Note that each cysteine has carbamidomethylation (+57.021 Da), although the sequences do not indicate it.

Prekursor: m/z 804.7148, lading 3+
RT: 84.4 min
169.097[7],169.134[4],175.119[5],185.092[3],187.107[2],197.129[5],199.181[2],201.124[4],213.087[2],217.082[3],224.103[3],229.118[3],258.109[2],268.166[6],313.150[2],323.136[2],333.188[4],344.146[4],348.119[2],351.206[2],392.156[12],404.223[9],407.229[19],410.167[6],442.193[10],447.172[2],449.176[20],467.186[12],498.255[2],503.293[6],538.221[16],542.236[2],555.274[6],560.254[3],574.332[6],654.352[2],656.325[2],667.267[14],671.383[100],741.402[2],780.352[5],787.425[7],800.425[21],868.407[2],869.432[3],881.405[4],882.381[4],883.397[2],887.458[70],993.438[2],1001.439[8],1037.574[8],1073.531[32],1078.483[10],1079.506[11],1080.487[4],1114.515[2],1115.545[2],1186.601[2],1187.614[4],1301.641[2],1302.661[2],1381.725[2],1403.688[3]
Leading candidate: [Gln->pyro-Glu]-QNPSGAELTETDLWSEPAVASAR, 0.99
Modified residues: cyclisation to pyroglutamate on the N-terminus; Theoretical neutral mass: 2411.1241 Da; Matched intensity: 76%; Bond coverage: 18 of 22; Taxon: Sordaria macrospora; Observed mass: 2411.123 Da; Order not fixed by the main ion series: Q1-P3, E10-T11, S21-A22
Explained peaks: 169.097 internal PA, 175.119 y1, 185.092 internal PS, 201.124 internal DL-CO, 217.082 internal TD, 229.118 internal DL, 258.109 internal GAE, 268.166 internal PAV, 313.150 internal PSGA, 323.136 b3, 333.188 y3, 392.156 b4-H2O, 404.223 y4, 410.167 b4, 442.193 internal PSGAE, 447.172 internal TETD, 449.176 b5-H2O, 467.186 b5, 503.293 y5, 538.221 b6, 555.274 internal PSGAEL, 574.332 y6, 654.352 y7-NH3, 667.267 b7, 671.383 y7, 780.352 b8, 800.425 y8, 869.432 y9-H2O, 881.405 b9, 887.458 y9, 1073.531 y10, 1186.601 y11, 1301.641 y12

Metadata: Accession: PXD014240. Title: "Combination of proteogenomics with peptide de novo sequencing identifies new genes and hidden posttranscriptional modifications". This one is from Sordaria macrospora. Conditions of this sample: strain: R19027 (wild type); genotype: wild type; genome: PRJNA391581; material: mycelium; time: 7 days; medium: BMM liquid medium; method: trypsin digestion, pH 8. The digestion used trypsin.